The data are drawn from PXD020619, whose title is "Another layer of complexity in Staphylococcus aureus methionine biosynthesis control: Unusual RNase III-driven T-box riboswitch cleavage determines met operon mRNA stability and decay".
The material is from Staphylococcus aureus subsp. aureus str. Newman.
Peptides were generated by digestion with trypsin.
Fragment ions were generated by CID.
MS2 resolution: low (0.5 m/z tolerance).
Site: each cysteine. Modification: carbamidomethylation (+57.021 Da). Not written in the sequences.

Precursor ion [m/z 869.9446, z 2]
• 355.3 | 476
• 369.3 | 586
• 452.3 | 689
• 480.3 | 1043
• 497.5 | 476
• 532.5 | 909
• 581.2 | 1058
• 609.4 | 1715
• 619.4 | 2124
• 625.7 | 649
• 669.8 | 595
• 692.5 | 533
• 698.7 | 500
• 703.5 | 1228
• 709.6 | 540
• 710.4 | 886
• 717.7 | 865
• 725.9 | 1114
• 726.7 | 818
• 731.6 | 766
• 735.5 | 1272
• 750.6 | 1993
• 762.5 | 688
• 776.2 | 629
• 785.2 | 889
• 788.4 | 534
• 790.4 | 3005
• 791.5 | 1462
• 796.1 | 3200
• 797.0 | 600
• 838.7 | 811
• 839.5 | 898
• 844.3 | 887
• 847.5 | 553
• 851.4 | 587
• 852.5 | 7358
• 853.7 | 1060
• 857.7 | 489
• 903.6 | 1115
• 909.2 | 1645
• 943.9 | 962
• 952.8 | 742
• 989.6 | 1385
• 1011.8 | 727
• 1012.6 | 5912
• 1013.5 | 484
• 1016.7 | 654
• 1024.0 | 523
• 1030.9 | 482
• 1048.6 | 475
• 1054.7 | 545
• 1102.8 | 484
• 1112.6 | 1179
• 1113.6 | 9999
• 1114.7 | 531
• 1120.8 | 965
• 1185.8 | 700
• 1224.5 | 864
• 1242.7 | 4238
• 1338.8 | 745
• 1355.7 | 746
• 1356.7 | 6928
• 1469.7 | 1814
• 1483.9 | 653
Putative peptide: LGVLNETFDMSYLTK(+8)
Reliability: 0.99
Elemental formula: C72[13C]6H123N15[15N]2O25S
Mass error: +0.4 ppm
Matched intensity: 53%
Bond coverage: 11 of 14
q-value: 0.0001
Protein match: DUF4393 domain-containing protein (NWMN_0274, A0A0H3KFS4)
Protein positions: 184-198
Taxon: Staphylococcus aureus
Neutral mass: 1737.875 Da
Residues the ladder does not order: L1-G2, F8-D9, T14-K15
Peak assignments: a4 (355.3), y3 (369.3), b5-NH3 (480.3), b5 (497.5), y4 (532.5), b6-NH3 (609.4), y5 (619.4), b7-H2O (709.6), b7-NH3 (710.4), y12 2+ (735.5), y6 (750.6), y13 2+ (785.2), y7-H2O (847.5), b8-NH3 (857.7), b9 (989.6), y8 (1012.6), y8 M+1 (1013.5), y9 (1113.6), y9 M+1 (1114.7), b10 (1120.8), y10 (1242.7), y11-H2O (1338.8), y11 (1356.7), y12 (1469.7), b13 (1483.9)